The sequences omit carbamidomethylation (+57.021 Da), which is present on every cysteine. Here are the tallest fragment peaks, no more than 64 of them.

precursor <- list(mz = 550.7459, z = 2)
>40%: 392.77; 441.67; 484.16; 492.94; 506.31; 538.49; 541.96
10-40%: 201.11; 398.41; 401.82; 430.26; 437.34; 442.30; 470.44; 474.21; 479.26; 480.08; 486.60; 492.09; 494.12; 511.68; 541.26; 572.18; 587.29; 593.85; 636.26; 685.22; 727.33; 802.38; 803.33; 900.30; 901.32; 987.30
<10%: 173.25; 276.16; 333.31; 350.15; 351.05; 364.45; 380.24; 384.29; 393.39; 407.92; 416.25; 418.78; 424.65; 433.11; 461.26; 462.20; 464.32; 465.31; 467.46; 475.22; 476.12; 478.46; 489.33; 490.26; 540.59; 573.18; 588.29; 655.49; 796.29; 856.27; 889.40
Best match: LSSQLS[Phospho]EEK
Estimated confidence: fairly confident
Mods: phosphorylation on S6
Share of listed intensity explained: 29%
Order taken from the database: S3-Q4, S6-E7, E8-K9
Peaks accounted for:
m/z 276.16: y2
m/z 572.18: y4
m/z 685.22: y5
m/z 900.30: y7
m/z 987.30: y8
m/z 201.11: b2
m/z 416.25: b4
m/z 474.21: y4-H3PO4
m/z 587.29: y5-H3PO4
m/z 796.29: y6-NH3
m/z 802.38: y7-H3PO4
m/z 401.82: y7-H3PO4 2+
m/z 889.40: y8-H3PO4
m/z 727.33: b7-H3PO4
m/z 856.27: b8-H3PO4
m/z 173.25: a2
m/z 541.96: parent-H2O 2+
m/z 573.18: y4 isotope
m/z 588.29: y5-H3PO4 isotope
m/z 803.33: y7-H3PO4 isotope
m/z 901.32: y7 isotope

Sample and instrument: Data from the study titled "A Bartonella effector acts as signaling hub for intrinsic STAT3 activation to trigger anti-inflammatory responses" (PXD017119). Species of origin: Mus musculus. Reduction/alkylation, Lys-C and trypsin digestion, C18 desalting, TiO2 phosphopeptide enrichment, LC-MS/MS on LTQ Orbitrap Elite. Mass spectrometer used: LTQ Orbitrap Elite. Fragment masses are of low resolution, good to about 0.5 m/z.